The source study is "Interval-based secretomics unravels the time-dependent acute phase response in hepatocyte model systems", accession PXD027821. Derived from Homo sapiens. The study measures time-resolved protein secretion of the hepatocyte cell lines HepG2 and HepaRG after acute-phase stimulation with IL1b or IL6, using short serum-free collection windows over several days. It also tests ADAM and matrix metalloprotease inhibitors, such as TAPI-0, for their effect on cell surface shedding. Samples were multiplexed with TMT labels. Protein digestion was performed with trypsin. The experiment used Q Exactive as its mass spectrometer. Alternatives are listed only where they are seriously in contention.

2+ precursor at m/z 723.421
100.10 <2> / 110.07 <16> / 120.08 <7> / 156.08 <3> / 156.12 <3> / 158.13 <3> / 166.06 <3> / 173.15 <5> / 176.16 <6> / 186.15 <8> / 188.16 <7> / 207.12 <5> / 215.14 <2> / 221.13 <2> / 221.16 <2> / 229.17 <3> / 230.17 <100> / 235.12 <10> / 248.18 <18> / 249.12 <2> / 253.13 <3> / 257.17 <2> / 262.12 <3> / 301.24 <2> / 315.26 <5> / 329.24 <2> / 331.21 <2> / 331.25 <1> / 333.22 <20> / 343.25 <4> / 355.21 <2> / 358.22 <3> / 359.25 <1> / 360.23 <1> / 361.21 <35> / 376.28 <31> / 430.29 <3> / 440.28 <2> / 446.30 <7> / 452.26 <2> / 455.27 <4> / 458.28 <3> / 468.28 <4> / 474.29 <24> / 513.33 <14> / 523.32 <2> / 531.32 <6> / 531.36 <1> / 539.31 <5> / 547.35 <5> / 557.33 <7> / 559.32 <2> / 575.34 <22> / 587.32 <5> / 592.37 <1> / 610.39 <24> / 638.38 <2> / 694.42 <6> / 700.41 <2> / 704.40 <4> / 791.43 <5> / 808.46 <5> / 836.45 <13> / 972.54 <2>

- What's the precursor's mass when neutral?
  That works out to 1444.827 Da: (m/z − 1.00728) × 2.

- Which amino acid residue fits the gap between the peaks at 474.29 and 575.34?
  Taking the difference yields 101.05, in agreement with threonine (T), residue mass 101.05.

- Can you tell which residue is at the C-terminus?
  K, that is, lysine.

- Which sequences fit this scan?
  [+229.1629]-MLTFNPHK[+229.1629]
Match confidence: secure

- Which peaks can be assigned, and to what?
  110.07 (immonium H); 120.08 (immonium F); 207.12 (PH-28 internal); 215.14 (LT internal); 221.13 (TF-28 internal); 230.17 (tag ion); 235.12 (PH internal); 249.12 (TF internal); 262.12 (FN internal); 333.22 (a1); 359.25 (y1-17); 361.21 (b1); 376.28 (y1); 446.30 (a2); 474.29 (b2); 513.33 (y2); 547.35 (a3); 557.33 (b3-18); 575.34 (b3); 610.39 (y3); 704.40 (b4-18); 808.46 (a5); 836.45 (b5); 972.54 (y6)